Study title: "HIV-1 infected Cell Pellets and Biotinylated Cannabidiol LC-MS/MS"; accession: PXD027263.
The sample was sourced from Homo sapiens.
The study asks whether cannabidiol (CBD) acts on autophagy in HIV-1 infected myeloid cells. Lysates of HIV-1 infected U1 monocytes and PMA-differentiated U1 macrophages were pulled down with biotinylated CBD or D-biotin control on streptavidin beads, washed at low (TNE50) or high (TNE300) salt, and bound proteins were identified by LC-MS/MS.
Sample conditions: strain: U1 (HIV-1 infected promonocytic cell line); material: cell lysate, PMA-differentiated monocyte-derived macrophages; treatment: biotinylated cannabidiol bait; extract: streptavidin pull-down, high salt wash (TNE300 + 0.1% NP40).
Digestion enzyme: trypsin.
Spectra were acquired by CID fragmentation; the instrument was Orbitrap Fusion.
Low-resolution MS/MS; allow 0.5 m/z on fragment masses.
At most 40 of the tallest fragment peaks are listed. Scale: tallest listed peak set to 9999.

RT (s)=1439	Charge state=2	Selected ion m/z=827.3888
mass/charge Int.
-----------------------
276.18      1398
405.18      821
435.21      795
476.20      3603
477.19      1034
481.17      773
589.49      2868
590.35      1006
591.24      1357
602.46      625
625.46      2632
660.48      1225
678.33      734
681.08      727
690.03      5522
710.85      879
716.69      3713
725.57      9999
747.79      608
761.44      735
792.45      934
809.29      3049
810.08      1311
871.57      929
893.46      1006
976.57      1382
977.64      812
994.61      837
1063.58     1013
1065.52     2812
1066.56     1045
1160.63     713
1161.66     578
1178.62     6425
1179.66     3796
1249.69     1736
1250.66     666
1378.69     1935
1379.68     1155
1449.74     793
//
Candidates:
1. AVC[+57.0215]M[+15.9949]LSNTTAIAEAW 99%
Modified residues: carbamidomethylation on C3 and oxidation on M4
Chemical formula: C70H112N18O24S2
Monoisotopic mass: 1652.7538 Da
Backbone bonds with an ion: 10 of 14
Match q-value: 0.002
Measured neutral mass: 1652.763 Da
Peptide ends: one end was not made by the enzyme
Residues whose order the peaks leave open: A1-L5
Assignments: {"y(2)": 276.18, "y(3)": 405.18, "y(4)": 476.20, "y(4) 13C": 477.19, "y(5)": 589.49, "y(5) 13C": 590.35, "b(5)": 591.24, "y(6)": 660.48, "b(6)": 678.33, "y(7)": 761.44, "b(7)": 792.45, "b(8)": 893.46, "y(9)": 976.57, "y(9) 13C": 977.64, "b(9)": 994.61, "y(10)": 1063.58, "b(10)": 1065.52, "b(10) 13C": 1066.56, "b(11)-H2O": 1160.63, "b(11)": 1178.62, "b(11) 13C": 1179.66, "b(12)": 1249.69, "b(12) 13C": 1250.66, "b(13)": 1378.69, "b(13) 13C": 1379.68, "b(14)": 1449.74}